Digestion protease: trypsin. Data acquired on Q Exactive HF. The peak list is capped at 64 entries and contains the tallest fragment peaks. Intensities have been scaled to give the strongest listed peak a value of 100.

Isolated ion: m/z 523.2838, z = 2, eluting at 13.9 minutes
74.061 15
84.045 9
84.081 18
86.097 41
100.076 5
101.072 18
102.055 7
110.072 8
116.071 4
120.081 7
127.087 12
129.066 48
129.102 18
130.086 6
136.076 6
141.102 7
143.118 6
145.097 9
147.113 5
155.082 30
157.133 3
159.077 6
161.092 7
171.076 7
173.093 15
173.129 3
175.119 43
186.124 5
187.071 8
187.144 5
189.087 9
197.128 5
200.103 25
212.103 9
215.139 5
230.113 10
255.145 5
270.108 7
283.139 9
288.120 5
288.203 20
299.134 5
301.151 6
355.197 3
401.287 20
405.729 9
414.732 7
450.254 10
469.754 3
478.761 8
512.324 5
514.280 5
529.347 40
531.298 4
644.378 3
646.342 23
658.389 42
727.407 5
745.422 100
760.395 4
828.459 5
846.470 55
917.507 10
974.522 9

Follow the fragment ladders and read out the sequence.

The precursor's neutral mass is 1044.553 Da, given m/z 523.2838 and charge 2+.

y series, reading in from the C-terminus, initial value water plus a proton (19.018):
y1 175.119: +156.101 = R
y2 288.203: +113.084 = L/I
y3 401.287: +113.084 = L/I
y4 529.347: +128.060 = Q
y5 658.389: +129.042 = E
y6 745.422: +87.033 = S
y7 846.470: +101.048 = T
y8 917.507: +71.037 = A
y9 974.522: +57.015 = G
What is left from the last y ion to MH+: 71.04 = A

b-ion ladder, read starting at the N-terminus, from a single proton (1.007):
b ion 129.066: +128.059 = maybe Q, or A + G; order not shown
b ion 200.103: +71.037 = A
b ion 301.151: +101.048 = T

The peptide matched here is AGATSEQLIR; its mass is calculated as 1044.556 Da. Note that the steps do not separate L from I.

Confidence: confident
Annotated peaks:
- T immonium, 74.061
- E-H2O immonium, 84.045
- L/I immonium, 86.097
- a2, 101.072
- E immonium, 102.055
- b2, 129.066
- internal AT-CO, 145.097
- internal AT-H2O, 155.082
- internal TS-CO, 161.092
- internal TS-H2O, 171.076
- internal AT, 173.093
- y1, 175.119
- internal TS, 189.087
- b3, 200.103
- internal GAT-H2O, 212.103
- internal GAT, 230.113
- b4-H2O, 283.139
- y2, 288.203
- b4, 301.151
- y3, 401.287
- y7-H2O++, 414.732
- y8-H2O++, 450.254
- y9-H2O++, 478.761
- y4-NH3, 512.324
- p-H2O++, 514.280
- y4, 529.347
- y5, 658.389
- y6-H2O, 727.407
- y6, 745.422
- y7-H2O, 828.459
- y7, 846.470
- y8, 917.507
- y9, 974.522